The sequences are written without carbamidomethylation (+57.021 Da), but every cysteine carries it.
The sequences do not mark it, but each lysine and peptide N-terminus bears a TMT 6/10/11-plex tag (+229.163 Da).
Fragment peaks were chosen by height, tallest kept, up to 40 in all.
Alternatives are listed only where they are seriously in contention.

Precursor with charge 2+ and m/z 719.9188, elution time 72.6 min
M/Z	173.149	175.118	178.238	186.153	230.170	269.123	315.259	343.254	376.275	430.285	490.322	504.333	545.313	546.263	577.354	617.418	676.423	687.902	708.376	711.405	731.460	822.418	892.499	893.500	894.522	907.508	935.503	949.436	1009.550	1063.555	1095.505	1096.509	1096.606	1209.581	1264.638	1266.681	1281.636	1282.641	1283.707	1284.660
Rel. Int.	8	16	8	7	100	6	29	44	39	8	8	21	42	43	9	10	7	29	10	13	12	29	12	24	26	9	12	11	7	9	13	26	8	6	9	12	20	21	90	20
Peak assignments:
ion	m/z
whole tag	230.17
a1	315.26
b1	343.25
y1	376.28
b2	430.29
y2	504.33
b3	545.31
y3	617.42
b4	708.38
precursor-NH3 2+	711.41
y4	731.46
b5	822.42
y5	894.52
a6	907.51
b6	935.50
y6	1009.55
b7	1063.56
Top candidate: LSDYNIQK - confident
Molecular formula: C59[13C]8H109N13[15N]2O19
Share of listed intensity explained: 50%
Backbone bonds with an ion: 7 of 7
Observed mass: 1437.823 Da
Specificity: one end was not made by the enzyme
Stretches of unproven order: none

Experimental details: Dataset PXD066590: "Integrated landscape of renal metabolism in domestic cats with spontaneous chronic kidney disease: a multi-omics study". Sample species: Felis catus. Experimental condition: material: kidney cortex. Proteins were digested with trypsin. Mass spectrometer used: Orbitrap Fusion Lumos.